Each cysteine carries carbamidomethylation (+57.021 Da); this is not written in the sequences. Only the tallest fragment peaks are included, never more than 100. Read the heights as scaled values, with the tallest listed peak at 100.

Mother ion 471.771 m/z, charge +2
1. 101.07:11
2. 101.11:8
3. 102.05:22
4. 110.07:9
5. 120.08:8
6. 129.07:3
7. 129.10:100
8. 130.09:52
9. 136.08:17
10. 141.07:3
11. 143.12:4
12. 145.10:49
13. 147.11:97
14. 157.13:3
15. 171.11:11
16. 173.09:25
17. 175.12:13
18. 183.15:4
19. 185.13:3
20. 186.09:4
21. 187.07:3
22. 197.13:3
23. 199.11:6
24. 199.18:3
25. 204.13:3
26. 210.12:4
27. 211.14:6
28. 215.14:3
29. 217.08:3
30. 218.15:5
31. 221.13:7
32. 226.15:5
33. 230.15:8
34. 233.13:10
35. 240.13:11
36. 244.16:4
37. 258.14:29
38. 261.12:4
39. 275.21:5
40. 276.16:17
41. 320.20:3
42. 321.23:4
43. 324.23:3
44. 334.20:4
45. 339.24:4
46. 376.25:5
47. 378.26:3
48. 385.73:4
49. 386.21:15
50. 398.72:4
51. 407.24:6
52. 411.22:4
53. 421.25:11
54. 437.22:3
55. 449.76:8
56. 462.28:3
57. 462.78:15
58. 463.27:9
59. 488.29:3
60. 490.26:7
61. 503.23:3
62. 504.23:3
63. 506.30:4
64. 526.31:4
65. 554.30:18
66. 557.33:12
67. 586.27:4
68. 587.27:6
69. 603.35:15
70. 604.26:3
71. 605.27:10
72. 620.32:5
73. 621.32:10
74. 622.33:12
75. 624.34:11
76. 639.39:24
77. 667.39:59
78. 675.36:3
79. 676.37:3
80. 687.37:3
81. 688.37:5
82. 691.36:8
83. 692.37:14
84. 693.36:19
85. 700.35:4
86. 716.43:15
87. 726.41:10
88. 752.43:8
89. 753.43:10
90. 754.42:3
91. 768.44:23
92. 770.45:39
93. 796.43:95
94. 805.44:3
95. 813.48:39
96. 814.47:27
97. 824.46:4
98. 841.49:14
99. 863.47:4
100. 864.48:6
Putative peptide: TAGRPALEK (99%)
Chemical formula: C40H71N13O13; Calculated monoisotopic mass: 941.5294 Da; Share of listed intensity explained: 62%; Bonds covered: 6 of 8; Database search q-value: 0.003; Measured neutral mass: 941.527 Da; Specificity: one end was not made by the enzyme
Fragment matches: 101.07 internal-AG-CO, 101.11 imm(K), 102.05 imm(E), 129.07 internal-AG, 129.10 y1-H2O, 130.09 y1-NH3, 145.10 a2, 147.11 y1, 157.13 internal-AL-CO, 173.09 b2, 185.13 internal-AL, 233.13 b5-H2O^2+, 258.14 y2-H2O, 276.16 y2, 334.20 b7^2+, 385.73 y7^2+, 386.21 b4, 398.72 b8^2+, 411.22 internal-PALE, 421.25 y8^2+, 526.31 a6, 554.30 b6, 557.33 y5, 639.39 a7, 667.39 b7, 752.43 y7-H2O, 753.43 y7-NH3, 768.44 a8, 770.45 y7, 796.43 b8, 824.46 y8-NH3, 841.49 y8

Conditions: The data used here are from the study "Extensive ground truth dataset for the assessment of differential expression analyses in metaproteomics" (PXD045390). The enzyme used for digestion was trypsin. Acquired on Orbitrap Exploris 480 with HCD.